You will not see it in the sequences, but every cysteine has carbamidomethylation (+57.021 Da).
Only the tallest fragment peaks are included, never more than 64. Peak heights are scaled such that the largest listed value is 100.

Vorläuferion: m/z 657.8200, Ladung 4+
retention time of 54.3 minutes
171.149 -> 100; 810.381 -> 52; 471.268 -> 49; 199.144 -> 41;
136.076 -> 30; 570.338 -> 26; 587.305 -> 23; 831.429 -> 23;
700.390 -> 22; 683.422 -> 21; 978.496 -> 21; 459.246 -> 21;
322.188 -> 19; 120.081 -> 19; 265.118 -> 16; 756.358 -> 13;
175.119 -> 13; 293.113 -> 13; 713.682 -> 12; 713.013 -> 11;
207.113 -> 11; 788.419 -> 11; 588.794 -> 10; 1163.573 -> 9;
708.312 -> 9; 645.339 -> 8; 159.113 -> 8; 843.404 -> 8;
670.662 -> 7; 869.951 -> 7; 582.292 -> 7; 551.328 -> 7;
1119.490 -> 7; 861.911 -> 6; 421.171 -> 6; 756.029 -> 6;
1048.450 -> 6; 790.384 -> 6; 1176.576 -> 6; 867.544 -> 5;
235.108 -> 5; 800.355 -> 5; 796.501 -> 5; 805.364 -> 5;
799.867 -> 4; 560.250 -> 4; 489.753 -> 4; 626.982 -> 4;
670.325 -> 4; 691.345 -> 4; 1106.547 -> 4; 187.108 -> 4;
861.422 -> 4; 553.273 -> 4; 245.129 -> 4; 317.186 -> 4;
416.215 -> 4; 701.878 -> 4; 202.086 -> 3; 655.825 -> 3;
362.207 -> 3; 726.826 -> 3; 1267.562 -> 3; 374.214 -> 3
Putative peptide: VVYEQMRPQDAFGQFMLQHFR as its M+1 isotope (prob. 0.60); VVYEQMRPQ[Deamidated]DAFGQFMLQHFR (prob. 0.20); VVYEQ[Deamidated]MRPQDAFGQFMLQHFR (prob. 0.10)
Measured neutral mass: 2627.251 Da (M+1 peak)
Assignments for the leading candidate:
  175.119 y1
  322.188 y2
  459.246 y3
  587.305 y4
  700.390 y5
  831.429 y6
  416.215 y6(2+)
  978.496 y7
  489.753 y7(2+)
  1106.547 y8
  1163.573 y9
  582.292 y9(2+)
  655.825 y10(2+)
  691.345 y11(2+)
  861.422 y14(2+)
  670.325 y16(3+)
  713.013 y17(3+)
  756.029 y18(3+)
  810.381 y19(3+)
  843.404 y20(3+)
  199.144 b2
  362.207 b3
  171.149 a2
  265.118 internal YE-28
  293.113 internal YE
  421.171 internal YEQ
  120.081 Imm-F
  136.076 Imm-Y
  670.662 y16(3+) M+1
  756.358 y18(3+) M+1

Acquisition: Sampled organism(s): Homo sapiens. Frag. method: HCD.